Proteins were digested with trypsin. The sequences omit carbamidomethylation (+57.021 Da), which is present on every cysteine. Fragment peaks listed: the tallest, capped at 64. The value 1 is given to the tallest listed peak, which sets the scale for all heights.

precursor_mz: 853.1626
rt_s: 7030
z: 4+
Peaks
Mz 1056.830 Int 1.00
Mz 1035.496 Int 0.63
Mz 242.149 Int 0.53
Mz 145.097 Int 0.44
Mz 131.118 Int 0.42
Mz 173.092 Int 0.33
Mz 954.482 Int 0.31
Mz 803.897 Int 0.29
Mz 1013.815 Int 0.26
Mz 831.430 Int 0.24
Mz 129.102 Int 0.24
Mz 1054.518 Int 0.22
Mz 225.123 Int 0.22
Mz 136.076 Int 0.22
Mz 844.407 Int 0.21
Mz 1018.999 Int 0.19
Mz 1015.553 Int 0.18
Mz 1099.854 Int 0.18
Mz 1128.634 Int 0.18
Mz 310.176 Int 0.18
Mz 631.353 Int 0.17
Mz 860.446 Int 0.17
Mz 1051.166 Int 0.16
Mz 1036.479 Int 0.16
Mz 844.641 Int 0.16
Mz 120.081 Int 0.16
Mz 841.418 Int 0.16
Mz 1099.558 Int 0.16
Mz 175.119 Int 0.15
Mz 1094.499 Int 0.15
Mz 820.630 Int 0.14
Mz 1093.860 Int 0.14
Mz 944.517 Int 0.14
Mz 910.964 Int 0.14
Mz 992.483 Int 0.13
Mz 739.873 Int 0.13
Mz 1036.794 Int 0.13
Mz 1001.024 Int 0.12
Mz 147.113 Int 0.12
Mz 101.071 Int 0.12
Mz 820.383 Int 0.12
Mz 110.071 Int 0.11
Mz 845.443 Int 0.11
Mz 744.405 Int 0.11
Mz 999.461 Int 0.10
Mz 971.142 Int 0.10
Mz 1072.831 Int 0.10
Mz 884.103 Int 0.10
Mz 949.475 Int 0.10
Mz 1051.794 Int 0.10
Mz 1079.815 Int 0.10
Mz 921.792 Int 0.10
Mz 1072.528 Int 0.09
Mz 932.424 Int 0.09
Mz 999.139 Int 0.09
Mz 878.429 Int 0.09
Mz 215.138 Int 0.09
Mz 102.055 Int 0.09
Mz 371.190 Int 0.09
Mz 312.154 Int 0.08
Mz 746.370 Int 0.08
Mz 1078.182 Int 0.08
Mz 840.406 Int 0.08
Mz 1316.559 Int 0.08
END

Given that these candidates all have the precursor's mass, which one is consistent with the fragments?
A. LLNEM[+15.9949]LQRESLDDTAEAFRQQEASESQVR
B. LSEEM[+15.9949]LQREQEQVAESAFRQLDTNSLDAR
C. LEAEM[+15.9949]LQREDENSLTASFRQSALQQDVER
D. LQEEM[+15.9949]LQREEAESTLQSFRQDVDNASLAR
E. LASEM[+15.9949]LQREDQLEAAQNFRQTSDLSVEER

Answer: D (LQEEM[+15.9949]LQREEAESTLQSFRQDVDNASLAR). Matched b and y ions per candidate: 1 for A, 3 for B, 1 for C, 18 for D and 2 for E.

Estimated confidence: 99%
Fragment assignments: 1056.830 [y27 3+], 242.149 [b2], 954.482 [y17 2+], 803.897 [y14 2+], 1013.815 [y26 3+], 1054.518 [y19 2+], 225.123 [b2-NH3], 1018.999 [y18 2+], 631.353 [y6], 860.446 [y15 2+], 120.081 [imm F], 841.418 [y22 3+], 175.119 [y1], 910.964 [y16 2+], 739.873 [y13 2+], 101.071 [imm Q], 845.443 [y8], 884.103 [y23 3+], 921.792 [y24 3+], 102.055 [imm E], 371.190 [b3], 746.370 [y7]